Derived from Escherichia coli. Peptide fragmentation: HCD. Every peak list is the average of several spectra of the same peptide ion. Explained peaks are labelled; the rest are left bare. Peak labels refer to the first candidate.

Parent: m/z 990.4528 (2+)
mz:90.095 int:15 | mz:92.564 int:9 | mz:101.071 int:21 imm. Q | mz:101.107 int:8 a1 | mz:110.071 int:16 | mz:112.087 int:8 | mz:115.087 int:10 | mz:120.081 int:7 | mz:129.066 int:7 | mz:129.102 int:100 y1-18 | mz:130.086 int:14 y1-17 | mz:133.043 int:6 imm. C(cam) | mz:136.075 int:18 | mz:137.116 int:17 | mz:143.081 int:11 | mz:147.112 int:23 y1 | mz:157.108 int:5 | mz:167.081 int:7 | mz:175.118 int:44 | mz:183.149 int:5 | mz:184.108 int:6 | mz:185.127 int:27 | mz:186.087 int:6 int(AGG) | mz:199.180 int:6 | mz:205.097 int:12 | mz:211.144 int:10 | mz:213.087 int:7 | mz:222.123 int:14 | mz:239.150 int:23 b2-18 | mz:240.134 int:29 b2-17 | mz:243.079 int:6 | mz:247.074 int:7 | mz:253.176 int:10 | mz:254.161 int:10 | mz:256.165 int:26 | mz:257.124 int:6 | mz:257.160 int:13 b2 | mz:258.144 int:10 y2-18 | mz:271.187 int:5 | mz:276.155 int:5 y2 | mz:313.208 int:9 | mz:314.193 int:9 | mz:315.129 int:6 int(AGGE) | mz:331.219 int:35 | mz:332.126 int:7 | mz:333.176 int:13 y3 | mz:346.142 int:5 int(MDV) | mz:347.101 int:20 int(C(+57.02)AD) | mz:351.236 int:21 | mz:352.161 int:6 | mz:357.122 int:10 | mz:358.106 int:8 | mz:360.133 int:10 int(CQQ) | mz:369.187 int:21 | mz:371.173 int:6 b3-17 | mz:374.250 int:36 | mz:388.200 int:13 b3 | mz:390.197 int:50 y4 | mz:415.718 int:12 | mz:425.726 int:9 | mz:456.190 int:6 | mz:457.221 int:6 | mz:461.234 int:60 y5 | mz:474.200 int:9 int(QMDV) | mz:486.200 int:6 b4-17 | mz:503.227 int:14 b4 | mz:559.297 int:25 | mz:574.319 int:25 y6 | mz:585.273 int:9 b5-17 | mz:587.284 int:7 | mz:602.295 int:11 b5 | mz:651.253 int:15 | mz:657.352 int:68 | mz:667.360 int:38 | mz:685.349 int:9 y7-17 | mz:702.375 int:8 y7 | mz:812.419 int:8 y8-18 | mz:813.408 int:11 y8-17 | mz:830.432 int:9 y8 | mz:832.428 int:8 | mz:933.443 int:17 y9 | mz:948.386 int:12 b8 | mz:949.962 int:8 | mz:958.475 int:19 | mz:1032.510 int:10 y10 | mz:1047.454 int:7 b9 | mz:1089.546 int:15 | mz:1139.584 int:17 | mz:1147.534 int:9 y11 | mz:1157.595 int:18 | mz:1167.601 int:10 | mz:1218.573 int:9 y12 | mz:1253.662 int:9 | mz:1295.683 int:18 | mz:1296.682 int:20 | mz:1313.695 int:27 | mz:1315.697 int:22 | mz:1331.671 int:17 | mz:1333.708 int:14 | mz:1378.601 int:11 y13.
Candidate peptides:
1) KQMDVC(+57.02)ADVCQQIAGGEK, probability 99%
PTMs: carbamidomethylation on C6; Chemical formula: C79H134N24O29S3; Intensity explained: 41%; From protein: Phospho-2-dehydro-3-deoxyheptonate aldolase, Phe-sensitive (aroG, P0AB91); Residues: 277-294